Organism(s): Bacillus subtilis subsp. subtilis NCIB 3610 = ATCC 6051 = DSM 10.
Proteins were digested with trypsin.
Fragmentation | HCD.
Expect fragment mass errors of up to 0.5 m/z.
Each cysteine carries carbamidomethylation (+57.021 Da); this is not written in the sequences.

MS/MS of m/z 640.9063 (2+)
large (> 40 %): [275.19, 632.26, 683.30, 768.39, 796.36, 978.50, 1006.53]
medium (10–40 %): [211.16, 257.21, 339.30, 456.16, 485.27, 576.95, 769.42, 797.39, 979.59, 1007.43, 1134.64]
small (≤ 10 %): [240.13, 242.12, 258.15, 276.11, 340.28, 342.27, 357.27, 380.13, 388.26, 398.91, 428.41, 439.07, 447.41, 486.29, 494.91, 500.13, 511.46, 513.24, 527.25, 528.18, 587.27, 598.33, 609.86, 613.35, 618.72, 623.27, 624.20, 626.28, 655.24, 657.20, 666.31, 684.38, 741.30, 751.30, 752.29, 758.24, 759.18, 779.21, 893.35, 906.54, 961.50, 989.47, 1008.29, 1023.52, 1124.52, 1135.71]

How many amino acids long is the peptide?
Residues: 12.

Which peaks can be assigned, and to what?
y2 +KK (275.19), y3 +I (388.26), y4 +P (485.27), y5 +L (598.33), y7 +LG (768.39), b4 (456.16), b5 +G (513.24), b6 +L (626.28), b7 +G (683.30), b8 +L (796.36), b9 +P (893.35), b10 +I (1006.53), b11 +K (1134.64), y2-H2O (257.21), b4-NH3 (439.07), b7-NH3 (666.31), b10-NH3 (989.47), parent-H2O++ (632.26), y4 13C (486.29), b7 13C (684.38), y7 13C (769.42), b8 13C (797.39), b10 13C (1007.43), b11 13C (1135.71)

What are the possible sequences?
{"RVAEGLGLPIKK": 0.99}

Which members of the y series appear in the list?
y2, y3, y4, y5 and y7.